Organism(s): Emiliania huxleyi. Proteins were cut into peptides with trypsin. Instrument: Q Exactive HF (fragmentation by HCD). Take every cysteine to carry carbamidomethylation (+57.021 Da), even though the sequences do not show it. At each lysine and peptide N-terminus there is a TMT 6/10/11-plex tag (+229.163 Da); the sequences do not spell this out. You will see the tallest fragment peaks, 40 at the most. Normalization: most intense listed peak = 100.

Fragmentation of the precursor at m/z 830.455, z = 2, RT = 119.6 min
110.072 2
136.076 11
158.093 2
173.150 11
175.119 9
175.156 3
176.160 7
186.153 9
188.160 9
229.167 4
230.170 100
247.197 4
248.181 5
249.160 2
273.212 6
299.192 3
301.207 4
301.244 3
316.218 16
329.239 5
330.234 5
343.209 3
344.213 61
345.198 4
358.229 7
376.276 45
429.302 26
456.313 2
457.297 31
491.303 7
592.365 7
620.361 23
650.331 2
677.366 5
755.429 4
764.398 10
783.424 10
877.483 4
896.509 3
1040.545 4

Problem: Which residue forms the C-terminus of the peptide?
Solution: Lysine (K).

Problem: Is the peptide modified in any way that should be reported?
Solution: None.

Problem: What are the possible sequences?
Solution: NIYYISGEDK - 99%

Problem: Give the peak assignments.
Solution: whole tag = 230.17, b1 = 344.21, y1 = 376.28, b2 = 457.30, a2 = 429.30, b3 = 620.36, a1 = 316.22, Y immonium = 136.08, y5 = 764.40, b4 = 783.42, a3 = 592.37, y2 = 491.30, y4 = 677.37, y6 = 877.48, a4 = 755.43, b5 = 896.51, y9-NH3^2+ = 650.33

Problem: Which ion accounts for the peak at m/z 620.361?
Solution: The peak at m/z 620.361 belongs to b3, i.e. the first 3 residues (NIY), charge 1+.